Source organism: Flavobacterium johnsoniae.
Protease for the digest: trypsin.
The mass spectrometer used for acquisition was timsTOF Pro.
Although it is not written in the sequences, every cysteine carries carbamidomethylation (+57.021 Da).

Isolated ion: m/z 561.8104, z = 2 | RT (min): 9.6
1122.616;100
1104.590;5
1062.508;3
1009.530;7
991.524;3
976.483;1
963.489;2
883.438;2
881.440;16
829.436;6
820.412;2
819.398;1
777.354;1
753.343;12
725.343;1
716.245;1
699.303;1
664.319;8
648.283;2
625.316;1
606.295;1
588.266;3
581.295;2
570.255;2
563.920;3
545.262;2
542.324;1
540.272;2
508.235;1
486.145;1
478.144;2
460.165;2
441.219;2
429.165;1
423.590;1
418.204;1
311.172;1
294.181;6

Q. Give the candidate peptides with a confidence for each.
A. {"LKKGDTADFK": "confident, 99%"}

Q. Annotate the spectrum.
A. 294.181 y2, 441.219 y8++, 542.324 b5, 581.295 y5, 753.343 y7, 829.436 b8, 881.440 y8, 991.524 y9-H2O, 1009.530 y9, 1122.616 prec

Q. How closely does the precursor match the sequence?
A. The theoretical value, m/z 561.8113, yields a relative error of -1.6 ppm.

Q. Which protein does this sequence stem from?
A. 30S ribosomal protein S1 (BKM63_18640, A0A1J7BQA8), residues 516 to 525; number of other genes with the same peptide: 1.

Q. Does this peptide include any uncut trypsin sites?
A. Cleavage was missed after K2 and K3, for a total of 2.

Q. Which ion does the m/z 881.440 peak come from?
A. m/z 881.440 is identified as y8, representing the last 8 residues (KGDTADFK), charge 1+.